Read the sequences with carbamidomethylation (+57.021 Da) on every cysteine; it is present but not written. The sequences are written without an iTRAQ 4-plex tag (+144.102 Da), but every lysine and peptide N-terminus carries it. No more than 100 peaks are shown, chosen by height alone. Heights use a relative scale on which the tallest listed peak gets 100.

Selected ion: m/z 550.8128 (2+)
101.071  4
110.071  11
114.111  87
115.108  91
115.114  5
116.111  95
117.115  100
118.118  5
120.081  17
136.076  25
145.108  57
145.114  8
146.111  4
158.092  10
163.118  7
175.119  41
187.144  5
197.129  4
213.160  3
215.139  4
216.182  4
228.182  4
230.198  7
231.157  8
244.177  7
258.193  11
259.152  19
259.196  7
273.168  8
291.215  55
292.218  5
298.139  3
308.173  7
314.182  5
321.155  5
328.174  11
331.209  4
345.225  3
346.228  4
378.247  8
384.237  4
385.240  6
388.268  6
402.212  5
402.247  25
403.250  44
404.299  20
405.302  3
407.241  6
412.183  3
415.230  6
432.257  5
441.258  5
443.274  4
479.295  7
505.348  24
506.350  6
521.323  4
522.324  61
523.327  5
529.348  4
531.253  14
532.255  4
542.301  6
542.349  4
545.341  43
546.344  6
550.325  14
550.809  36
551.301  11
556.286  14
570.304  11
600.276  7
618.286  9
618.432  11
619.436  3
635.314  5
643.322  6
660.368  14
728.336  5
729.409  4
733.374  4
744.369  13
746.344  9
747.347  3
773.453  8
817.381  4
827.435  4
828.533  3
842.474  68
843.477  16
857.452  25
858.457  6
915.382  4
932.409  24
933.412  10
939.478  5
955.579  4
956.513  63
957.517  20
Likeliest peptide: VLTAYAYR (99%)
Modifications: only the fixed ones; Calculated monoisotopic mass: 1099.6148 Da; Error: -3.4 ppm; Intensity explained: 39%; Cleavages seen: 5 of 7; Protein's organism: Mus musculus; Neutral mass: 1099.611 Da
Identified fragments: reporter ion = 114.111, reporter ion = 115.108, reporter ion = 115.114, reporter ion = 116.111, reporter ion = 117.115, reporter ion M+1 = 118.118, Imm-Y = 136.076, whole tag = 145.108, whole tag M+1 = 146.111, y1-NH3 = 158.092, y1 = 175.119, a1 = 216.182, b1 = 244.177, y2-NH3 = 321.155, b4 = 529.348, prec-NH3++ = 542.301, y5 = 643.322, y6 = 744.369, y7 = 857.452, y7 M+1 = 858.457

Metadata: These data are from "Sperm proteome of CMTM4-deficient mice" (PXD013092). Biological source: Mus musculus. Sample details: material: sperm; itraq mix: Cmtm4 knockout and wild type. Proteins were subjected to digestion with trypsin. Mass spectrometer: Q Exactive.